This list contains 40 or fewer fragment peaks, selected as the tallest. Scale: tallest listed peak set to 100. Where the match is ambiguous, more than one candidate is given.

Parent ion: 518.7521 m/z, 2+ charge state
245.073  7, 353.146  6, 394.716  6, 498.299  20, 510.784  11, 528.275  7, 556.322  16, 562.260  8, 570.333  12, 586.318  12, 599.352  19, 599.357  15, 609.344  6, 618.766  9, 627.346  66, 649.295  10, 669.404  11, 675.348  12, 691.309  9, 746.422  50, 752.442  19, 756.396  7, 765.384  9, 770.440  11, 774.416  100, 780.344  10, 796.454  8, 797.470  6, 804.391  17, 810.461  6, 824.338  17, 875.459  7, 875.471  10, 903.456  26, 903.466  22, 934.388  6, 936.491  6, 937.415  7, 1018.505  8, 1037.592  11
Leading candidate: VLREEFED 99%
Formula: C45H69N11O17
Monoisotopic mass: 1035.4873 Da
Error: +2.3 ppm
Matched intensity: 56%
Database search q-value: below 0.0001
Protein: Transcription termination/antitermination protein NusA (nusA, A0A3M7LHM1)
Protein positions: 404-411
Taxon: Chryseobacterium nematophagum
Precursor neutral mass: 1035.490 Da
Labelled peaks: 824.338 y6+ | 937.415 y7+ | 498.299 b4+ | 627.346 b5+ | 774.416 b6+ | 903.456 b7+ | 245.073 y2-H2O+ | 609.344 b5-H2O+ | 756.396 b6-H2O+ | 599.352 a5+ | 746.422 a6+ | 875.459 a7+ | 528.275 internal LREE | 562.260 internal REEF

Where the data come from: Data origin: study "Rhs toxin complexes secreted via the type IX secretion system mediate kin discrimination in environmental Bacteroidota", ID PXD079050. The analysed material came from Chryseobacterium nematophagum. Experimental condition: material: culture supernatant (secreted proteins); time: overnight culture; extract: TCA precipitation. Proteolytic enzyme: trypsin. MS used: timsTOF HT.